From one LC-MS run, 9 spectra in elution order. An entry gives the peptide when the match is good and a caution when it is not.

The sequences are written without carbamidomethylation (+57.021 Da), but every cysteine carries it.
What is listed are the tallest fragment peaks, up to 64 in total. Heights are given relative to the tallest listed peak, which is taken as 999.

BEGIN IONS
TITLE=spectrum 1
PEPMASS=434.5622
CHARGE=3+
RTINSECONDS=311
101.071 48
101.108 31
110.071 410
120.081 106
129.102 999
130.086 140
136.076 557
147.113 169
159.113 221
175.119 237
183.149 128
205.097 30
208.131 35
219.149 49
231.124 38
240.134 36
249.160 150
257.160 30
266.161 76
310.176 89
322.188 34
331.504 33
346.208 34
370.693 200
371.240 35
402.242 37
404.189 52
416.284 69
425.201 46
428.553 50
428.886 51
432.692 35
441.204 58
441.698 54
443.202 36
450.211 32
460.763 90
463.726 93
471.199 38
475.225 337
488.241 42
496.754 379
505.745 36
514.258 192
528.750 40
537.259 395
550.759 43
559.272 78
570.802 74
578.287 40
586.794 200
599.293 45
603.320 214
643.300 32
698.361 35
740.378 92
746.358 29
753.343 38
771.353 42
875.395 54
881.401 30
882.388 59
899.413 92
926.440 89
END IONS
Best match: KVFGEHKANDR via the M+1 peak (probable, 90%)
PTMs: none
Cleavages seen: 8 of 10
Peak identities: 101.108 a1, 110.071 Imm-H, 120.081 Imm-F, 175.119 y1, 370.693 y6^2+, 404.189 y3, 428.553 parent-NH3^3+, 428.886 parent-NH3^3+ 13C, 463.726 y8^2+, 471.199 int. FGEH, 475.225 y4, 528.750 y9-NH3^2+, 537.259 y9^2+, 586.794 y10^2+, 603.320 y5, 698.361 b6, 740.378 y6, 926.440 y8

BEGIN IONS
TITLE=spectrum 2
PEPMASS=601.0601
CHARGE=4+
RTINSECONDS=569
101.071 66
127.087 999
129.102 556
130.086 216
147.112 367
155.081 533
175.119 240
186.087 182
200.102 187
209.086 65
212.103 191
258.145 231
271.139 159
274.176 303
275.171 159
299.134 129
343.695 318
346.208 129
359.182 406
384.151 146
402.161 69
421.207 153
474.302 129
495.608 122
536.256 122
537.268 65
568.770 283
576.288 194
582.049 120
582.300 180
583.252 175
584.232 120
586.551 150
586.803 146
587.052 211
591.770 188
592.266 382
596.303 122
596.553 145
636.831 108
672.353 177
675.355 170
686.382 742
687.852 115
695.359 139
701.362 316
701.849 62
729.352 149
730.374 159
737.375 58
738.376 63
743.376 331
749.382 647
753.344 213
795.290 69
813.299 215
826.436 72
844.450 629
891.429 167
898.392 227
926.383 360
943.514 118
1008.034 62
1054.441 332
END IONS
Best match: GPGSSGTDSTRKPASAVGTPDKAQK via the M+1 peak (probable, 90%)
PTMs: none
Cleavages seen: 12 of 24
Peak identities: 101.071 Imm-Q, 127.087 a2, 129.102 y1-H2O, 130.086 y1-NH3, 147.112 y1, 155.081 b2, 200.102 int. AQ, 212.103 b3, 258.145 y2-NH3, 271.139 a4, 275.171 y2, 299.134 b4, 343.695 y6^2+, 346.208 y3, 474.302 y4, 586.551 y24^4+, 586.803 y24^4+ 13C, 587.052 y24^4+ 13C2, 596.303 parent-H2O^4+, 596.553 parent-NH3^4+, 672.353 y20^3+, 686.382 y6, 701.362 y21^3+, 729.352 b16^2+, 730.374 y22^3+, 749.382 y23^3+, 826.436 y8-H2O, 844.450 y8, 943.514 y9, 1008.034 y20^2+

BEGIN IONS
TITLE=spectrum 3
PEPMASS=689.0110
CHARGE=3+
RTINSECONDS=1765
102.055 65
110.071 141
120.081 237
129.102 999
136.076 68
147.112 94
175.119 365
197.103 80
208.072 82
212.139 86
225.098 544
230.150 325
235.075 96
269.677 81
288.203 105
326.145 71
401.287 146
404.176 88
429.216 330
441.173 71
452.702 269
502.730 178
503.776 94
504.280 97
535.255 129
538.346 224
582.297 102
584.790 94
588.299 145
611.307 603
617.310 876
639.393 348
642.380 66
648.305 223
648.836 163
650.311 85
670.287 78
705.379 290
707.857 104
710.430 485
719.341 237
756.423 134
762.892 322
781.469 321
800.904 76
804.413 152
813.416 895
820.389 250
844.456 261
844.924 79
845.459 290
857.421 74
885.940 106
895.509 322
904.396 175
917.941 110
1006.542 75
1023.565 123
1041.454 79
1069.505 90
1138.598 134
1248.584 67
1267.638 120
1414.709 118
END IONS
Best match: TKM(ox)SSVFEDQNAATHLIR via the M+1 peak (secure, 99%)
PTMs: oxidation on M3
Cleavages seen: 14 of 17
Peak identities: 102.055 Imm-E, 110.071 Imm-H, 120.081 Imm-F, 175.119 y1, 212.139 b2-H2O, 230.150 b2, 269.677 y4^2+, 288.203 y2, 401.287 y3, 503.776 y9-NH3^2+, 504.280 y9-NH3^2+ 13C, 538.346 y4, 639.393 y5, 650.311 b6, 707.857 y12^2+, 710.430 y6, 781.469 y7, 800.904 y14^2+, 885.940 y16-CH4SO^2+, 895.509 y8, 917.941 y16^2+, 1006.542 y9-NH3, 1023.565 y9, 1041.454 b9, 1138.598 y10, 1267.638 y11, 1414.709 y12

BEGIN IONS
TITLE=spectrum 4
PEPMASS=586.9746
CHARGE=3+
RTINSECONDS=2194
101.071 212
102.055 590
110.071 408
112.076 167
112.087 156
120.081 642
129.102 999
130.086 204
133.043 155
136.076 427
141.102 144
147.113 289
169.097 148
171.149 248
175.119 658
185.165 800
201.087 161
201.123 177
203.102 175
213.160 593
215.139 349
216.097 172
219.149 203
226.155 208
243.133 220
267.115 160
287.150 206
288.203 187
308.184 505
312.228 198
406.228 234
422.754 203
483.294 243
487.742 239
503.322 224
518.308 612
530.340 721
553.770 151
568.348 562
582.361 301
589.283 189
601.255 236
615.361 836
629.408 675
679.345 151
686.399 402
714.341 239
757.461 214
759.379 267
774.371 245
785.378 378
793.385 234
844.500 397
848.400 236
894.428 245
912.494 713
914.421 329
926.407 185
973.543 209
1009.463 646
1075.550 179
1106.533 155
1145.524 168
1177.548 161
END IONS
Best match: VIVVGNPAN(deam)TNCLTASK (secure, 98%)
PTMs: deamidation on N9
Cleavages seen: 9 of 16
Peak identities: 129.102 y1-H2O, 130.086 y1-NH3, 133.043 Imm-C(cam), 147.113 y1, 185.165 a2, 213.160 b2, 312.228 b3, 406.228 y4, 582.361 b6, 589.283 y11^2+, 679.345 y6, 793.385 y7, 894.428 y8, 1009.463 y9, 1177.548 y11

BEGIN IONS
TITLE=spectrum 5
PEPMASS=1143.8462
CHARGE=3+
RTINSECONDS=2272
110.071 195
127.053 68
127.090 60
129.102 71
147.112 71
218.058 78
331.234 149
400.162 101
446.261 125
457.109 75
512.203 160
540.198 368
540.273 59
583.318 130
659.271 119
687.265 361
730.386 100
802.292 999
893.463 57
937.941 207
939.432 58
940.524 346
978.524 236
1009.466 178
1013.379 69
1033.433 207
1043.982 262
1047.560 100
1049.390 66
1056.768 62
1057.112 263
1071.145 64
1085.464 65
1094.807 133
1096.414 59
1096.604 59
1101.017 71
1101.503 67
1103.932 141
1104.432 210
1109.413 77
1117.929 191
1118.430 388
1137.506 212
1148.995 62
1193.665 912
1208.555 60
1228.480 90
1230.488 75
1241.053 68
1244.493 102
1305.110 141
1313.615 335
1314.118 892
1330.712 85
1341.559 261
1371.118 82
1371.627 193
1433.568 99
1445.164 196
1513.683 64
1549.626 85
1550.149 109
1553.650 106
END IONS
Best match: GCGQHFDPNTNLPDSCCHHPGVPIFHDALK via the M+2 peak (secure, 99%)
PTMs: only the fixed ones
Cleavages seen: 17 of 29
Peak identities: 110.071 Imm-H, 129.102 y1-H2O, 147.112 y1, 218.058 b2, 331.234 y3, 400.162 int. HFD, 446.261 y4, 512.203 a5, 540.198 b5, 540.273 int. PNTNL, 583.318 y5, 659.271 a6, 687.265 b6, 730.386 y6, 802.292 b7, 937.941 y16^2+, 940.524 y8, 1013.379 b9, 1043.982 y18^2+, 1049.390 b18^2+, 1096.414 b10-H2O, 1096.604 y10, 1109.413 b19-NH3^2+, 1117.929 b19^2+, 1118.430 b19^2+ 13C, 1137.506 parent-NH3^3+, 1193.665 y11, 1228.480 b11, 1244.493 b22^2+, 1305.110 y23-NH3^2+, 1313.615 y23^2+, 1314.118 y23^2+ 13C, 1330.712 y12, 1341.559 b12, 1371.118 y24^2+, 1371.627 y24^2+ 13C, 1553.650 b14

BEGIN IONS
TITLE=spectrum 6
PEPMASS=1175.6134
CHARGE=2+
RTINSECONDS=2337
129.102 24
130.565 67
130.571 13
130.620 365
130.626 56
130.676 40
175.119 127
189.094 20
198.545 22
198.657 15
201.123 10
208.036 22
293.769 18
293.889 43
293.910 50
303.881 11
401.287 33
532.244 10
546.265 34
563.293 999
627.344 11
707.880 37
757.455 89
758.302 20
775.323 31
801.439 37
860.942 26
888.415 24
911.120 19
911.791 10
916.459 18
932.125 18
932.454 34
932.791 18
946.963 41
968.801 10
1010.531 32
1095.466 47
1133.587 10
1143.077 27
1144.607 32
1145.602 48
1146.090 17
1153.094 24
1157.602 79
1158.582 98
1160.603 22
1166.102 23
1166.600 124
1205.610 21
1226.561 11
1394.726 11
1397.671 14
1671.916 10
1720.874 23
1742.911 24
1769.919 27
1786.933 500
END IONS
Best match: SLETVYLERNPLQKDPQYR via the M+1 peak (probable, 85%); or something unlisted (outside chance, 15%)
PTMs: none
Cleavages seen: 7 of 18
Peak identities: 175.119 y1, 201.123 b2, 546.265 y4-NH3, 563.293 y4, 707.880 y11^2+, 916.459 y7-H2O, 1010.531 y16^2+, 1144.607 y9, 1145.602 y9 13C, 1166.102 parent-H2O^2+, 1166.600 parent-NH3^2+, 1205.610 b10, 1671.916 b14, 1769.919 b15-NH3, 1786.933 b15

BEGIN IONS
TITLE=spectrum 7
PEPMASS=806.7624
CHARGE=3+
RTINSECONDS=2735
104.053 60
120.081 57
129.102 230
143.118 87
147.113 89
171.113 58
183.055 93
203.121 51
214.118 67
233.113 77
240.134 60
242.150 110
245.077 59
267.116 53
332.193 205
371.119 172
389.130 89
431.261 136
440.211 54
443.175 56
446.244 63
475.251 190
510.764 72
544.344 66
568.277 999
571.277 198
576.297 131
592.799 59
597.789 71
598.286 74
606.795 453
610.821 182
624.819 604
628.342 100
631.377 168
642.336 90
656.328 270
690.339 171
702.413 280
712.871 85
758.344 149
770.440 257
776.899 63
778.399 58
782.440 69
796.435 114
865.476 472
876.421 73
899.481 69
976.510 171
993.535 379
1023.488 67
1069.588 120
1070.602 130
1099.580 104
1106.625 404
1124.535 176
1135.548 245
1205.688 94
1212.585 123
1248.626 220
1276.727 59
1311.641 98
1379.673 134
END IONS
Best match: KQQKDPSEEAAVLQYASLVGQK via the M+1 peak (secure, 99%)
PTMs: none
Cleavages seen: 12 of 21
Peak identities: 120.081 b2-H2O^2+, 129.102 y1-H2O, 143.118 int. AV-CO, 147.113 y1, 171.113 int. AV, 240.134 b2-NH3, 242.150 int. LQ, 332.193 y3, 431.261 y4, 443.175 int. PSEE, 544.344 y5, 571.277 b10^2+, 597.789 b11-H2O^2+, 598.286 b11-NH3^2+, 606.795 b11^2+, 628.342 b5, 631.377 y6, 656.328 b12^2+, 702.413 y7, 712.871 b13^2+, 776.899 b14^2+, 865.476 y8, 976.510 y9-NH3, 993.535 y9, 1106.625 y10, 1205.688 y11, 1212.585 b11, 1276.727 y12, 1311.641 b12

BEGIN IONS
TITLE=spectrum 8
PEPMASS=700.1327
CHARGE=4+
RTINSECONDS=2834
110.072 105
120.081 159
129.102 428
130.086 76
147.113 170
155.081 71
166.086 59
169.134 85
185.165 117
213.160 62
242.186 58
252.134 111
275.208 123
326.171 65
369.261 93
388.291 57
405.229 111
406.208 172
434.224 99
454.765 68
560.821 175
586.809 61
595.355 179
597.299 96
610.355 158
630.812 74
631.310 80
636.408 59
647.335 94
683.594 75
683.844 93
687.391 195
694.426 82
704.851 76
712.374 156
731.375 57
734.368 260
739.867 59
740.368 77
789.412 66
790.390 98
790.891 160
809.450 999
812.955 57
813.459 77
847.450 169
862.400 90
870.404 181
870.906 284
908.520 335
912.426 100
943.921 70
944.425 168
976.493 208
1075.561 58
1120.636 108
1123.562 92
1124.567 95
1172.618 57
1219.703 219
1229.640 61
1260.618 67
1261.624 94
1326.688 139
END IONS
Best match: VEHVKVTVLDVPGPPGPVEISNVSAEK via the M+1 peak (secure, 99%)
PTMs: none
Cleavages seen: 13 of 26
Peak identities: 110.072 Imm-H, 129.102 y1-H2O, 130.086 y1-NH3, 147.113 y1, 252.134 int. PGP, 326.171 int. PVE, 406.208 int. PGPPG, 434.224 y4, 560.821 b10^2+, 586.809 y11^2+, 610.355 b11^2+, 647.335 y6, 687.391 b13^2+, 712.374 y14^2+, 734.368 y7, 789.412 y16^2+, 812.955 b16^2+, 813.459 b16^2+ 13C, 847.450 y8, 976.493 y9, 1075.561 y10, 1120.636 b10, 1172.618 y11, 1219.703 b11, 1229.640 y12, 1326.688 y13

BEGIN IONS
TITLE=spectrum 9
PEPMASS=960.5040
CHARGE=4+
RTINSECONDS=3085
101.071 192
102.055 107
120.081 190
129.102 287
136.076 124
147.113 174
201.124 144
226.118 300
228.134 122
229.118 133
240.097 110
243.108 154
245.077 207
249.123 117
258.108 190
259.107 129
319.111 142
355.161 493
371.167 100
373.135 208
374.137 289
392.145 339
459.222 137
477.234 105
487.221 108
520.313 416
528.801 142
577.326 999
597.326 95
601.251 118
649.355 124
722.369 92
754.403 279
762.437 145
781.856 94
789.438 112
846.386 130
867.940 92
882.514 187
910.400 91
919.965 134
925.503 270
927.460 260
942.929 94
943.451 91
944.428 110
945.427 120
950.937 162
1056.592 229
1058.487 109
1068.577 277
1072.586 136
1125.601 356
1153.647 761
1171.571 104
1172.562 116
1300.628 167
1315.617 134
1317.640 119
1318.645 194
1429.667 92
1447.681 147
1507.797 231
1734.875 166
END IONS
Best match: LRVSAVNAAGEGPPGETQPVTVAEPQEPPAVELDVSVK via the M+1 peak (uncertain, 60%); or something unlisted (uncertain, 40%)
Peak identities: 101.071 Imm-Q, 102.055 Imm-E, 129.102 y1-H2O, 147.113 y1, 240.097 int. AGE-H2O, 258.108 int. AGE, 355.161 int. EPQ, 528.801 y10^2+, 577.326 y11^2+, 597.326 int. PVTVAE, 754.403 y14^2+, 789.438 y7, 867.940 b18^2+, 882.514 b9, 1056.592 y10, 1068.577 b11, 1125.601 b12, 1153.647 y11, 1507.797 y14, 1734.875 b18

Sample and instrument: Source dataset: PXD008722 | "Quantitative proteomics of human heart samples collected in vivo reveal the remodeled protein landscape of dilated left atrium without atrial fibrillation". The sample originates from Homo sapiens. Enzyme used for proteolysis: trypsin. Instrument used: Q Exactive. Fragmentation used: HCD.